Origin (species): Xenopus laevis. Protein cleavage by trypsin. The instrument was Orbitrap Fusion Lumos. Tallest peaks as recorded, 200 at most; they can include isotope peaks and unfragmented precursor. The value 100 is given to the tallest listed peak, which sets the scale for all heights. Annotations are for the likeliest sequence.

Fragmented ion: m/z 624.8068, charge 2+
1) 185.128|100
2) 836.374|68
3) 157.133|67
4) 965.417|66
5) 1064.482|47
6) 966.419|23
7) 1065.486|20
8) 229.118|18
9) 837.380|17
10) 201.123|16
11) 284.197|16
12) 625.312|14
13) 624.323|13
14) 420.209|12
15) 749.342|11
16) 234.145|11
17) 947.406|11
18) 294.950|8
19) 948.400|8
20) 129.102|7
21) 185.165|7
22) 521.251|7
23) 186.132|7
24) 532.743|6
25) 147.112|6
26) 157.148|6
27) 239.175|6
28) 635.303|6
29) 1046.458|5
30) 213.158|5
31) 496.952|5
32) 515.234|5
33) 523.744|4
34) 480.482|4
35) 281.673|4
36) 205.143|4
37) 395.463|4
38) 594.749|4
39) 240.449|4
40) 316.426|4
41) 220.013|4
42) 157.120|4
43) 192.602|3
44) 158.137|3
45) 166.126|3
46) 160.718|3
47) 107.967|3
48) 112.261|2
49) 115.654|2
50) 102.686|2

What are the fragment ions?
| m/z | ion |
|---|---|
| 147.112 | y(1)+ +K |
| 234.145 | y(2)+ +S |
| 420.209 | y(4)+ +GE |
| 521.251 | y(5)+ +T |
| 635.303 | y(6)+ +N |
| 749.342 | y(7)+ +N |
| 836.374 | y(8)+ +S |
| 965.417 | y(9)+ +E |
| 1064.482 | y(10)+ +V |
| 532.743 | y(10)++ |
| 185.128 | b(2)+ +AL |
| 284.197 | b(3)+ +V |
| 129.102 | y(1)-H2O+ |
| 947.406 | y(9)-H2O+ |
| 523.744 | y(10)-H2O++ |
| 157.133 | a(2)+ |
| 185.165 | internal LV-CO |
| 201.123 | internal VE-CO |
| 213.158 | internal LV |
| 229.118 | internal VE |
| 158.137 | a(2)+ isotope |
| 186.132 | b(2)+ isotope |
| 837.380 | y(8)+ isotope |
| 966.419 | y(9)+ isotope |
| 1065.486 | y(10)+ isotope |

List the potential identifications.
ALVESNNTGESK (prob. 99%)

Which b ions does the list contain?
b2 and b3.